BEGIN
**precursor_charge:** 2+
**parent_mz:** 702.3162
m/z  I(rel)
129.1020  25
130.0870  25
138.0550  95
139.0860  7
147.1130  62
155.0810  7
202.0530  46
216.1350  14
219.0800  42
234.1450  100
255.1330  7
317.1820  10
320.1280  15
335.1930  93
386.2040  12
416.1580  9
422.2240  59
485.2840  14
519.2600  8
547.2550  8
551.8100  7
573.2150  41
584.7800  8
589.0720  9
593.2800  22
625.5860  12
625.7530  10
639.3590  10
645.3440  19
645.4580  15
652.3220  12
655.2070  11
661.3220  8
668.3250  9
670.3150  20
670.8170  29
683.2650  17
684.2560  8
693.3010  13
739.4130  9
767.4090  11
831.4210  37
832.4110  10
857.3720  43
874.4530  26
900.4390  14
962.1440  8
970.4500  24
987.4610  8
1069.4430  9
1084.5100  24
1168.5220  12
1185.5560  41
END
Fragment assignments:
| m/z | ion |
|---|---|
| 234.15 | y(2) |
| 335.19 | y(3) |
| 147.11 | y(1) |
| 422.22 | y(4) |
| 857.37 | y(7) |
| 219.08 | b(2) |
| 573.22 | y(5) |
| 1185.56 | y(10) |
| 831.42 | b(7) |
| 670.82 | parent-CH4SO++ isotope |
| 129.10 | y(1)-H2O |
| 130.09 | y(1)-NH3 |
| 1084.51 | y(9) |
| 593.28 | y(10)++ |
| 670.32 | parent-CH4SO++ |
| 683.27 | y(6)-H2O |
| 320.13 | b(3) |
| 485.28 | TNLR internal |
| 216.14 | y(2)-H2O |
| 1168.52 | y(10)-NH3 |
| 639.36 | b(6)-CH4SO |
| 317.18 | y(3)-H2O |
| 1069.44 | b(9) |
| 416.16 | b(4)-H2O |
| 547.26 | b(5) |
| 684.26 | y(6)-NH3 |
| 519.26 | a(5) |
| 155.08 | b(2)-CH4SO |
Possible sequences: {"AM(ox)TNLRQC(triox)STSK": 0.90}
Modified residues: oxidation on M2 and trioxidation on C8
Molecular formula: C52H94N18O23S2
Precursor error: -0.2 ppm
Matched intensity: 66%
Bond coverage: 8 of 11
From protein: Serotransferrin (TF, Q29443)
Observed mass: 1402.618 Da
Order not fixed by the main ion series: A1-M2, N4-L5, R6-Q7

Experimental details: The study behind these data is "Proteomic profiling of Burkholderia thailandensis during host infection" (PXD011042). Species in the dataset: Homo sapiens and Burkholderia thailandensis. Digestion was done with trypsin. Data were collected on Q Exactive.